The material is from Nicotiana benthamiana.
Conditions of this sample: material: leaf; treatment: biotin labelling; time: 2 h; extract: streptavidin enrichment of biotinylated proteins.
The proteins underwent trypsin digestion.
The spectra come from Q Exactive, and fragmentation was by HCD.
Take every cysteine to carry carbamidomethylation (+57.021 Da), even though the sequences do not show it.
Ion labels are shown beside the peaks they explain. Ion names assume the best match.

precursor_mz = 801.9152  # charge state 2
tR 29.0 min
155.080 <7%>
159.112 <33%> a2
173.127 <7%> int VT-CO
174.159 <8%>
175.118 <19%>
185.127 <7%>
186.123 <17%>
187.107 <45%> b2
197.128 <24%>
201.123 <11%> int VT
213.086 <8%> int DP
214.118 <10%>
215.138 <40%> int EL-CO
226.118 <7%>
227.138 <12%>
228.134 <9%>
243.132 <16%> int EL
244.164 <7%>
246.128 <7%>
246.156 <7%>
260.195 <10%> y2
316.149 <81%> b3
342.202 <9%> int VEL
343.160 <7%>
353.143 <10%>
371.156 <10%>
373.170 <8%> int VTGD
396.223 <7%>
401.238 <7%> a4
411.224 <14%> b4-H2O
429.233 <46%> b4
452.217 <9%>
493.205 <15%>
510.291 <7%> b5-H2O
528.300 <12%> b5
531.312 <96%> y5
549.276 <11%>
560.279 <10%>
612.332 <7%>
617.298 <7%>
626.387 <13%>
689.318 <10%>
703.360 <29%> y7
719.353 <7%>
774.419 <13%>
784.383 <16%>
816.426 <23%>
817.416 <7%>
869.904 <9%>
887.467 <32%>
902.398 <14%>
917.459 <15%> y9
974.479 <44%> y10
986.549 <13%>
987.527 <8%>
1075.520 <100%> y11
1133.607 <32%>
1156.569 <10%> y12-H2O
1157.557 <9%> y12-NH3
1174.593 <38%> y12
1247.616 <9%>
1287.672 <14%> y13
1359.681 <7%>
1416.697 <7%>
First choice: SVELVTGDVGDPSSLK
Match probability: 0.99
Mods: none
Molecular formula: C68H115N17O27
Calculated mass: 1601.8148 Da
Intensity explained: 61%
Backbone bonds with an ion: 9 of 15
Precursor neutral mass: 1601.816 Da
Order not shown by the fragments: S1-V2, D8-V9, G10-D11, P12-S14, L15-K16